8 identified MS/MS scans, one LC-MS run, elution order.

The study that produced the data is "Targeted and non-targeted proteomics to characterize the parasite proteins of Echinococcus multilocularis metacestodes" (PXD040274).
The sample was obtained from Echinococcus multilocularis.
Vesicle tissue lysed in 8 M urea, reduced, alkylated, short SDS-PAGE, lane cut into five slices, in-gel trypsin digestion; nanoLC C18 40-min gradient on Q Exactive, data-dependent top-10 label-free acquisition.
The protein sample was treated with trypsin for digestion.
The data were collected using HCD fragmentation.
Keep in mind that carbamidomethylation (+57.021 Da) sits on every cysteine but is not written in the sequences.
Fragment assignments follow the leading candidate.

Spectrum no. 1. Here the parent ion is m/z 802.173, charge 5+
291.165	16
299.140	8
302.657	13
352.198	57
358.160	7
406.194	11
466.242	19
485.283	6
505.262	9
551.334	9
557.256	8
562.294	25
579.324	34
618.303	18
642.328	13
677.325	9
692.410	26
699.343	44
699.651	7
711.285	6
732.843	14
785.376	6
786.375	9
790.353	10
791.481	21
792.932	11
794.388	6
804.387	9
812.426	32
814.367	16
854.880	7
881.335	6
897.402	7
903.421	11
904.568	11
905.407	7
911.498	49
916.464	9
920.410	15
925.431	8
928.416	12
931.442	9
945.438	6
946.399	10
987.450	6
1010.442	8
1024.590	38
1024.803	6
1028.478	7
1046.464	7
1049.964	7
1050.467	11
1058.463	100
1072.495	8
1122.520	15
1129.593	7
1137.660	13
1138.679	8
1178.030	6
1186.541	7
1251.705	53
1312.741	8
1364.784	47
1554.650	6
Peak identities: 562.294 = y5 | 677.325 = y6 | 618.303 = y11^2+ | 732.843 = y13^2+ | 790.353 = y14^2+ | 854.880 = y15^2+ | 928.416 = y16^2+ | 1058.463 = y18^2+ | 1122.520 = y19^2+ | 1186.541 = y20^2+ | 925.431 = y24^3+ | 987.450 = y26^3+ | 358.160 = b3 | 916.464 = b8 | 1049.964 = y18-17^2+ | 1178.030 = y20-17^2+ | 785.376 = b7-18 | 786.375 = b7-18 M+1 | 1050.467 = y18-17^2+ M+1
Candidates, best first:
#1 IDESTKEIQDASDSLQKPYFEDNDTVSRDDSATQR at M+3 - 0.85
Modifications: none; Bond coverage: 14 of 34; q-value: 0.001; Source protein: Talin 2 (EmuJ_001166200, A0A068XTY4); Stretches of unproven order: I1-E3, S4-I8, D10-A11, S12-L15, P18-Y19, N23-D24, T25-D29, S31-R35

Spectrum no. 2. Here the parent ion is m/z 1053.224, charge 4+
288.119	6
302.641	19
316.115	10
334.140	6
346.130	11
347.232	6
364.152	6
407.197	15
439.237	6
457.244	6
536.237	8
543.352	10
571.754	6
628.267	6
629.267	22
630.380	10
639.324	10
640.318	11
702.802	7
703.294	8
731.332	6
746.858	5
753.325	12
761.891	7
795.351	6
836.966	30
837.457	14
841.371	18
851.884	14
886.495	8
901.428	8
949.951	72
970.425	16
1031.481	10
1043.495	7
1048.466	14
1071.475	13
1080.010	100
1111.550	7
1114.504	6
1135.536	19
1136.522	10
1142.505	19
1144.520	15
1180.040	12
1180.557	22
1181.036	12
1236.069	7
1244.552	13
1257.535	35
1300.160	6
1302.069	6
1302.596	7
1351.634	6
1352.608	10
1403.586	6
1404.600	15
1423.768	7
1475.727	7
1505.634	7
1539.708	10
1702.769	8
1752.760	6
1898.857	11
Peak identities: 407.197 = y3 | 1048.466 = y9 | 1351.634 = y11 | 1539.708 = y13 | 1702.769 = y14 | 851.884 = y14^2+ | 901.428 = y15^2+ | 949.951 = y16^2+ | 1031.481 = y17^2+ | 1080.010 = y18^2+ | 1144.520 = y19^2+ | 1180.040 = y20^2+ | 1244.552 = y21^2+ | 1302.069 = y22^2+ | 1352.608 = y23^2+ | 439.237 = b5 | 639.324 = b7 | 841.371 = b9 | 970.425 = b10 | 1071.475 = b11 | 536.237 = b11^2+ | 1142.505 = b12 | 571.754 = b12^2+ | 1257.535 = b13 | 629.267 = b13^2+ | 1404.600 = b14 | 702.802 = b14^2+ | 1505.634 = b15 | 753.325 = b15^2+ | 1135.536 = y19-18^2+ | 1236.069 = y21-17^2+ | 795.351 = b16-17^2+ | 1114.504 = a12 | 288.119 = int(AES) | 316.115 = int(DEA) | 334.140 = int(ADF) | 364.152 = int(DFT) | 457.244 = int(PYPV)
Candidates, best first:
#1 GRPGAAESDETADFTTDEAEPYPVYSTFRPEVNSDMEK at M+1 - 0.99
Modifications: none; Bond coverage: 22 of 37; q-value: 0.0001; Source protein: Expressed conserved protein (EmuJ_001061900, A0A068YKY0); Stretches of unproven order: G1-A5, A6-E7, S8-D9, S26-T27, F28-R29, P30-D35, M36-K38

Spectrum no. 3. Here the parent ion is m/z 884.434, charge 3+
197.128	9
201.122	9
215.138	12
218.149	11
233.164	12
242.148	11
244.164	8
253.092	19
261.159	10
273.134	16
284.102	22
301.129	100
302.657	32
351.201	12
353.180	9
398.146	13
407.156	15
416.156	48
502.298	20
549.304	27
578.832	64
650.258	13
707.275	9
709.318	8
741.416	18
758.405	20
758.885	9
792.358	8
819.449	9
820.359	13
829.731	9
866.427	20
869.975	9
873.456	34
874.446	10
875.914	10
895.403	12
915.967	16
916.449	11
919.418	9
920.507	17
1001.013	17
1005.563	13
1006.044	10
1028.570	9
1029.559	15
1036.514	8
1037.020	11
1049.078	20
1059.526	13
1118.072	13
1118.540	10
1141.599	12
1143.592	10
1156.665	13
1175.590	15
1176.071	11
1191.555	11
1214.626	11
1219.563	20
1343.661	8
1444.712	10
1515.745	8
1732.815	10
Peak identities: 218.149 = y2 | 502.298 = y5 | 1028.570 = y10 | 1143.592 = y11 | 1214.626 = y12 | 1444.712 = y14 | 758.405 = y15^2+ | 866.427 = y17^2+ | 915.967 = y18^2+ | 1001.013 = y20^2+ | 1118.072 = y22^2+ | 1175.590 = y23^2+ | 301.129 = b2 | 416.156 = b3 | 650.258 = b5 | 707.275 = b6 | 820.359 = b7 | 919.418 = b8 | 201.122 = y2-17 | 398.146 = b3-18 | 273.134 = a2 | 242.148 = int(AGI) | 407.156 = int(DYAG)
Candidates, best first:
#1 YHDYAGIVTDATEADAIRADLGNAK at M+1 - 0.99
Modifications: none; Bond coverage: 13 of 24; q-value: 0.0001; Source protein: Alpha adducin (EmuJ_000104300, A0A087VY88); Stretches of unproven order: Y1-H2, Y4-A5, T9-D10, T12-E13, A16-D20, L21-N23, A24-K25

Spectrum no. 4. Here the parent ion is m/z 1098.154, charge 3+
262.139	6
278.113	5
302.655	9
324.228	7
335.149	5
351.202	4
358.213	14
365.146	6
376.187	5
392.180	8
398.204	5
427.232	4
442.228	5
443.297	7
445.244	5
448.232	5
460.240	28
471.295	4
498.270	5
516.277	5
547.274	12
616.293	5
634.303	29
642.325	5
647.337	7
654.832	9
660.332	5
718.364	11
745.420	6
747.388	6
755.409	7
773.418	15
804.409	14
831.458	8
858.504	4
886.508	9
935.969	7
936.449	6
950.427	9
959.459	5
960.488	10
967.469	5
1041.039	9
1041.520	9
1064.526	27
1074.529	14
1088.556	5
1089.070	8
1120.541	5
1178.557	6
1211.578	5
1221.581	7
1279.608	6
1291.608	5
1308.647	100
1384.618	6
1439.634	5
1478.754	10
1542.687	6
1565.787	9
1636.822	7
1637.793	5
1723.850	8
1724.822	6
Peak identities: 262.139 = y2 | 460.240 = y4 | 547.274 = y5 | 634.303 = y6 | 747.388 = y7 | 804.409 = y8 | 967.469 = y9 | 1064.526 = y10 | 1178.557 = y11 | 1279.608 = y12 | 1439.634 = y13 | 278.113 = b2 | 365.146 = b3 | 442.228 = y4-18 | 616.293 = y6-18
Candidates, best first:
#1 YNSMGGDQALAEAQSSLECTNPYGISSPTDK at M+1 - 0.90
Modifications: only the fixed ones; Bond coverage: 13 of 30; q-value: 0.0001; Source protein: Thyroid hormone receptor interactor 10 (EmuJ_000125900, A0A087VYS2); Stretches of unproven order: Y1-N2, M4-E18, P28-T29, D30-K31

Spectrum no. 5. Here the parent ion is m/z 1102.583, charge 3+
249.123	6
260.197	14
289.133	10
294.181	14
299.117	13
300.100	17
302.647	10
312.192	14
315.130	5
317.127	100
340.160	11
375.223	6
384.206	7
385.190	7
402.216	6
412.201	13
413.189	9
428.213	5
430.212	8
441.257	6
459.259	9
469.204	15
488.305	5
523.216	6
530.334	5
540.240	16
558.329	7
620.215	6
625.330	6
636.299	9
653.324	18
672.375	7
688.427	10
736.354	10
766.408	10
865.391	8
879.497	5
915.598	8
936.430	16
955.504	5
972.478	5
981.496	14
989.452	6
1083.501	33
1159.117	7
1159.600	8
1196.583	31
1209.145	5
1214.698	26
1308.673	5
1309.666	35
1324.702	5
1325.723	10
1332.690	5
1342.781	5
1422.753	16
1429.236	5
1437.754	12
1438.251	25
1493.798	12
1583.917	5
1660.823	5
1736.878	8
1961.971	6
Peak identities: 260.197 = y2 | 375.223 = y3 | 488.305 = y4 | 688.427 = y6 | 915.598 = y8 | 1214.698 = y11 | 1342.781 = y12 | 1583.917 = y14 | 1159.117 = y20^2+ | 1332.690 = y23^2+ | 1437.754 = y25^2+ | 317.127 = b3 | 430.212 = b4 | 1961.971 = b17 | 981.496 = b17^2+ | 1308.673 = b23^2+ | 1325.723 = y12-17 | 1429.236 = y25-17^2+ | 299.117 = b3-18 | 300.100 = b3-17 | 412.201 = b4-18 | 413.189 = b4-17 | 1309.666 = b12-18 | 972.478 = b17-18^2+ | 289.133 = a3 | 402.216 = a4 | 249.123 = int(TF) | 294.181 = int(PLT-18) | 312.192 = int(PLT) | 428.213 = int(PSDK) | 459.259 = int(PLTF) | 558.329 = int(PLTFV) | 672.375 = int(PLTFVN) | 1438.251 = y25^2+ M+1
Candidates, best first:
#1 QGMLPLTFVNPEDYDKIQPSDKVSLLDLK at M+2 - 0.90
Modifications: none; Bond coverage: 12 of 28; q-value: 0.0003; Source protein: Aconitate hydratase, mitochondrial (EmuJ_000158800, A0A087VZY6); Stretches of unproven order: Q1-M3, P5-L6, T7-V9, N10-D15, K16-I17, P19-D21, K22-V23, S24-L25, L28-K29

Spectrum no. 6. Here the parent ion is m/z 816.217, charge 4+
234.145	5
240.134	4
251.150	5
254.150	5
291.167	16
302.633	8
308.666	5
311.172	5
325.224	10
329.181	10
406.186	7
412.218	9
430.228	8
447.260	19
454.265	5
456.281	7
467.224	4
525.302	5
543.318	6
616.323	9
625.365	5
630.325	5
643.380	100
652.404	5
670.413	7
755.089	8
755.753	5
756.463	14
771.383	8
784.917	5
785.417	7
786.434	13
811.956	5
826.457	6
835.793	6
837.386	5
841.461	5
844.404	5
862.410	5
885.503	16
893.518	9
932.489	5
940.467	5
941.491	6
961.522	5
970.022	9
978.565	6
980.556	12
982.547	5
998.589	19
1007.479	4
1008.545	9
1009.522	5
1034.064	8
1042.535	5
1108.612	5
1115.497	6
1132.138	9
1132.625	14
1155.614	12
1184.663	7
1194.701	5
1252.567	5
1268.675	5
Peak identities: 234.145 = y2 | 291.167 = y3 | 447.260 = y5 | 643.380 = y7 | 756.463 = y8 | 893.518 = y9 | 1008.545 = y10 | 1155.614 = y11 | 784.917 = y15^2+ | 841.461 = y16^2+ | 970.022 = y18^2+ | 1034.064 = y19^2+ | 1132.138 = y21^2+ | 755.089 = y21^3+ | 329.181 = b3 | 430.228 = b4 | 543.318 = b5 | 786.434 = b7 | 885.503 = b8 | 998.589 = b9 | 1194.701 = b11 | 1184.663 = b21^2+ | 835.793 = b22^3+ | 625.365 = y7-18 | 311.172 = b3-18 | 412.218 = b4-18 | 525.302 = b5-18 | 251.150 = int(HI) | 254.150 = int(PVG) | 325.224 = int(PVK) | 454.265 = int(PVKE) | 456.281 = int(LKDV) | 785.417 = y15^2+ M+1
Candidates, best first:
#1 TNLTLKDVLPVKEQLTQALFDHIPVGVGSK at M+1 - 0.99
Modifications: none; Bond coverage: 18 of 29; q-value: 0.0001; Source protein: RNA-splicing ligase RtcB homolog (EmuJ_001000200, A0A068YG30); Stretches of unproven order: T1-L3, K6-D7, P10-V11, E13-Q14, T16-L19, P24-V25, G26-V27, S29-K30

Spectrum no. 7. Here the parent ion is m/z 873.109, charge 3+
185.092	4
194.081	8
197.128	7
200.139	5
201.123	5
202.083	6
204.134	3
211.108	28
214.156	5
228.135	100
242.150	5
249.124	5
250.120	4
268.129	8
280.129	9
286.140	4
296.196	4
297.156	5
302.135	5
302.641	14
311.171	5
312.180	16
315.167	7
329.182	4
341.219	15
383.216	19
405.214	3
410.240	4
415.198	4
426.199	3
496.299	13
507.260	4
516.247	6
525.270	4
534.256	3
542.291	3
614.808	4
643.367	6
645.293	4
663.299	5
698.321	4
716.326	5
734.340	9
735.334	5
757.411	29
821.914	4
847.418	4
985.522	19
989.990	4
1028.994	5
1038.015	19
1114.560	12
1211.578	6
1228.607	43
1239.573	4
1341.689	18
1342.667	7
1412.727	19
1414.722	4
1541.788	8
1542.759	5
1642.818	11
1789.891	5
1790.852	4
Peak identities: 312.180 = y2 | 383.216 = y3 | 496.299 = y4 | 643.367 = y5 | 757.411 = y6 | 985.522 = y8 | 1114.560 = y9 | 1228.607 = y10 | 614.808 = y10^2+ | 1341.689 = y11 | 1412.727 = y12 | 1541.788 = y13 | 1642.818 = y14 | 821.914 = y14^2+ | 1789.891 = y15 | 1038.015 = y18^2+ | 228.135 = b2 | 341.219 = b3 | 542.291 = b5 | 1211.578 = y10-17 | 211.108 = b2-17 | 410.240 = b4-18 | 525.270 = b5-17 | 200.139 = a2 | 185.092 = int(PS) | 201.123 = int(LS) | 202.083 = int(SN) | 214.156 = int(QL-28) | 242.150 = int(QL) | 249.124 = int(TF) | 268.129 = int(PST-18) | 286.140 = int(PST) | 297.156 = int(LSN-18) | 302.135 = int(TEA) | 311.171 = int(QLS-18) | 315.167 = int(LSN) | 329.182 = int(QLS) | 534.256 = int(PSTFT) | 663.299 = int(PSTFTE)
Candidates, best first:
#1 VQLSNPSTFTEAINELDNFLAHR at M+1 - 0.99
Modifications: none; Bond coverage: 16 of 22; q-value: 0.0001; Source protein: Proline--tRNA ligase (EmuJ_000520000, A0A068Y6M9); Stretches of unproven order: V1-Q2, S4-N5, P6-T8, L16-D17, H22-R23

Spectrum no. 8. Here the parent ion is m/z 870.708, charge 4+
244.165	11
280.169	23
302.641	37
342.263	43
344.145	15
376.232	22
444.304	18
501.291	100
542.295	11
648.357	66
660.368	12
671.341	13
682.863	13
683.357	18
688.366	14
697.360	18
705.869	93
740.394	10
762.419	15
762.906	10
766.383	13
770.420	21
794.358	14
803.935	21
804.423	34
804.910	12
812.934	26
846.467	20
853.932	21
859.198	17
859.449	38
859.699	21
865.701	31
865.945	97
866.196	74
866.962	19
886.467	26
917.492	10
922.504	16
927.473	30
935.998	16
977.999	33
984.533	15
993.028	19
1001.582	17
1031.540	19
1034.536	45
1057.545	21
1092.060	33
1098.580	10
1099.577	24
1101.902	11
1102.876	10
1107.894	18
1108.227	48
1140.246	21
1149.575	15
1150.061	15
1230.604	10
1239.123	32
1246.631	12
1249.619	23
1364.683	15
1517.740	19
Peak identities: 444.304 = y3 | 280.169 = y4^2+ | 688.366 = y5 | 1001.582 = y8 | 501.291 = y8^2+ | 682.863 = y11^2+ | 853.932 = y14^2+ | 927.473 = y15^2+ | 977.999 = y16^2+ | 1034.536 = y17^2+ | 1092.060 = y18^2+ | 1149.575 = y19^2+ | 1107.894 = y28^3+ | 376.232 = b6^2+ | 648.357 = b11^2+ | 705.869 = b12^2+ | 762.419 = b13^2+ | 812.934 = b14^2+ | 542.295 = b14^3+ | 886.467 = b15^2+ | 935.998 = b16^2+ | 993.028 = b17^2+ | 1057.545 = b18^2+ | 1239.123 = b21^2+ | 1517.740 = b26^2+ | 1101.902 = b28^3+ | 671.341 = y5-17 | 770.420 = y6-17 | 984.533 = y8-17 | 1098.580 = y9-18 | 1099.577 = y9-17 | 1246.631 = y10-17 | 922.504 = b8-17 | 697.360 = b12-17^2+ | 803.935 = b14-18^2+ | 804.423 = b14-17^2+ | 1230.604 = b21-17^2+ | 865.701 = precursor-18^4+ | 865.945 = precursor-17^4+ | 344.145 = int(DDI) | 866.196 = precursor-17^4+ M+1 | 1108.227 = y28^3+ M+1
Candidates, best first:
#1 RPLRVESTLQDDITFVNETFDTLVEDLRR at M+2 - 0.99
Modifications: none; Bond coverage: 16 of 28; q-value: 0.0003; Source protein: Dystrophins A:C:F:G:H (EmuJ_000067800, A0A087VXD5); Stretches of unproven order: P2-E6, S7-Q10, T19-D21, T22-V24, L27-R28